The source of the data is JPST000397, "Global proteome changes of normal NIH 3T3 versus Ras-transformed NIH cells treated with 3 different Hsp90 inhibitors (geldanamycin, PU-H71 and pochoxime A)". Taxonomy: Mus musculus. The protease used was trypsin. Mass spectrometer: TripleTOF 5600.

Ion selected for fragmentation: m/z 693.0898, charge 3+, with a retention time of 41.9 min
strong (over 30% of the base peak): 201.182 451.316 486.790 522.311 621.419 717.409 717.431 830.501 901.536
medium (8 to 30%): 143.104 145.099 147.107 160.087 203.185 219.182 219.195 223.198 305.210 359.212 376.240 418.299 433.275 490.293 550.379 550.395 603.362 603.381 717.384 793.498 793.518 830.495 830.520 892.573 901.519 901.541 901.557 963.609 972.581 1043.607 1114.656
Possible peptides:
1. (itraq8)-QGLNLAAAAAVTAAVK(itraq8) (prob. 99%)
Modifications: an iTRAQ 8-plex tag on the N-terminus and an iTRAQ 8-plex tag on K16 | Elemental formula: C78[13C]14H161N25[15N]2O26 | Bonds covered: 14 of 15 | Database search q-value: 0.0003 | Order taken from the database: T12-A13
Peak labels: 451.316 (y(1)); 550.379 (y(2)); 621.419 (y(3)); 793.518 (y(5)); 892.573 (y(6)); 963.609 (y(7)); 433.275 (b(1)); 490.293 (b(2)); 603.381 (b(3)); 717.409 (b(4)); 830.501 (b(5)); 901.541 (b(6)); 972.581 (b(7)); 1043.607 (b(8)); 1114.656 (b(9)); 305.210 (cleaved tag)